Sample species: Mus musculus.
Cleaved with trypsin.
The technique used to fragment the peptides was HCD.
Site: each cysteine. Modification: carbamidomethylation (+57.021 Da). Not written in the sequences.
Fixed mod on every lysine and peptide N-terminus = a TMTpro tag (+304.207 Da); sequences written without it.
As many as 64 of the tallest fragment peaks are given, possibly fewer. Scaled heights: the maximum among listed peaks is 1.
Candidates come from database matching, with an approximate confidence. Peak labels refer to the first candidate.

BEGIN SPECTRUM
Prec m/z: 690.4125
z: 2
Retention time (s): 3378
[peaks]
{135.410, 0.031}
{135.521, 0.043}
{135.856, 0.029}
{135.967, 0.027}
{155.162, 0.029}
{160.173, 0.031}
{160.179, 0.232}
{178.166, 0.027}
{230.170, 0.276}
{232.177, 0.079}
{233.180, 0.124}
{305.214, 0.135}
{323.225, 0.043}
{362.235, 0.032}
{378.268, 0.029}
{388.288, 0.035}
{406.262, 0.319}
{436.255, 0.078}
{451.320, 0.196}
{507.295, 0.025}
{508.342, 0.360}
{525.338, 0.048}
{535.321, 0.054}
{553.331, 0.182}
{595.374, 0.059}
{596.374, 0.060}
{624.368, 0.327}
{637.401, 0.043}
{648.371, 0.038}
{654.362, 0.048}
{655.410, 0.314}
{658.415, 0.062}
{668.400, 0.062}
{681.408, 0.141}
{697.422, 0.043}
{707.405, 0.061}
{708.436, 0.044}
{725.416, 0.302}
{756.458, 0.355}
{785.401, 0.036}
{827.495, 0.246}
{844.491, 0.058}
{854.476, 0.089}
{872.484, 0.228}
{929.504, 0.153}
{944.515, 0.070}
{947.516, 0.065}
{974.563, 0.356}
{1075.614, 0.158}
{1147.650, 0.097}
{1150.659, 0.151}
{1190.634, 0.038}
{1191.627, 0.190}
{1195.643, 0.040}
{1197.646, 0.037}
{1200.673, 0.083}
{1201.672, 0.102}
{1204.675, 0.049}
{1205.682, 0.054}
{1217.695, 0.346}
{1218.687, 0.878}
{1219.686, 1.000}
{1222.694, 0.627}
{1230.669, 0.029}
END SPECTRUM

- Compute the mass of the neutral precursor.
  1378.810 Da [(m/z − 1.00728) × 2].

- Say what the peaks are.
  - 451.320: y1
- 508.342: y2
- 655.410: y3
- 756.458: y4
- 827.495: y5
- 974.563: y6
- 406.262: b1
- 553.331: b2
- 624.368: b3
- 725.416: b4
- 872.484: b5
- 929.504: b6
- 637.401: y3-H2O
- 535.321: b2-H2O
- 707.405: b4-H2O
- 854.476: b5-H2O
- 378.268: a1
- 525.338: a2
- 596.374: a3
- 697.422: a4
- 844.491: a5
- 681.408: prec-H2O 2+
- 305.214: intact tag

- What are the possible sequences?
  1. TFATFGK, firm